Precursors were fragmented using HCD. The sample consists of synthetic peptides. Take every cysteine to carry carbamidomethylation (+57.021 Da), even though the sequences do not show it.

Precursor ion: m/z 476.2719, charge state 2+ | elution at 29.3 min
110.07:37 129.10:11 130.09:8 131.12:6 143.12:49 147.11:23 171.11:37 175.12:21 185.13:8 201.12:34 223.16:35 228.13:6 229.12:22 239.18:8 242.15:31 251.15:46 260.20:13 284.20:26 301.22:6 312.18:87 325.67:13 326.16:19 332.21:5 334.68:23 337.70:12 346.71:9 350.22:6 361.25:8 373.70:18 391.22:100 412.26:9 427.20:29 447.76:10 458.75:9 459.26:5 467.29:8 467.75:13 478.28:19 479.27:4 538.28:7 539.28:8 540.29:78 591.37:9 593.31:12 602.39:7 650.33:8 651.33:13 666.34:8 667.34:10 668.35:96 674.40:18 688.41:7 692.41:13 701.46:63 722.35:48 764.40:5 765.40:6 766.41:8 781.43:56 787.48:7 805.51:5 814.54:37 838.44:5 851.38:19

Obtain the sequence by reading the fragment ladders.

The neutral mass is 950.529 Da for the 2+ precursor at m/z 476.2719.

y series, reading in from the C-terminus, initial value water plus a proton (19.018):
y1 175.12: +156.10 = R
y2 312.18: +137.06 = H
y3 427.20: +115.02 = D
y4 540.29: +113.09 = L/I
y5 668.35: +128.06 = Q
y6 781.43: +113.08 = L/I
Between the last y ion and the whole peptide (MH+): 170.11 = perhaps A + V, or G + L/I (order unknown)

b ions read from the N-terminal end; the starting point is a proton (1.007):
b2 171.11: +170.10 = perhaps A + V, or G + L/I (order unknown)
b3 284.20: +113.09 = L/I
b4 412.26: +128.06 = Q

These singly charged ions give only part of the sequence: [gap 170.10]LQLDHR. Leu and Ile weigh the same, so both are written L.

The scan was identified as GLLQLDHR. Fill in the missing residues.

The gap of 170.10 is GL, calculated 170.106.
Peptide mass: 950.530 Da (calculated).

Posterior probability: 99%
Fragment ions: y6++ (391.22); y5 (668.35); y2 (312.18); y4 (540.29); y6 (781.43); a2 (143.12); b2 (171.11); imm(H) (110.07); int(LD-CO) (201.12); int(LQ) (242.15); y3 (427.20); b3 (284.20); y5++ (334.68); int(LD) (229.12); y1 (175.12); y5-NH3++ (326.16); y5-H2O++ (325.67); y5-NH3 (651.33); y7++ (447.76); b4 (412.26); y5-H2O (650.33); y6-NH3 (764.40)
Probable second peptide in the scan: HLVQITIK/2 at m/z 476.30, with y1 (147.11); b2 (251.15); y2 (260.20); b3 (350.22); y3 (361.25); b4 (478.28); y5 (602.39); b6 (692.41); y6 (701.46); y7 (814.54)